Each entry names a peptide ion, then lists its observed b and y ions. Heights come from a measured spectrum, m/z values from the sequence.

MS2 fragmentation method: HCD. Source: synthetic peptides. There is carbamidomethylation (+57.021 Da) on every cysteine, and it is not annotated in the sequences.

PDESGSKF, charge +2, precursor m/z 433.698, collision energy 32
166.0863 65 y1
213.0870 99 b2
294.1812 53 y2
342.1296 40 b3
381.2133 16 y3
429.1616 11 b4
438.2347 30 y4
525.2667 52 y5
573.2151 14 b6
654.3093 31 y6
769.3363 100 y7

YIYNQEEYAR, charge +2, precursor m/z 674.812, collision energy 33
175.1190 10 y1
246.1561 8 y2
277.1547 35 b2
409.2194 13 y3
440.2180 2 b3
455.2067 1 y7++
536.7383 3 y8++
538.2620 17 y4
554.2609 1 b4
667.3046 25 y5
795.3632 23 y6
909.4061 42 y7
1072.4694 100 y8
1185.5535 5 y9

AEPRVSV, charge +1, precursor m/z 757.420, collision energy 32
454.2408 7 b4
553.3093 2 b5
557.3406 100 y5
640.3413 2 b6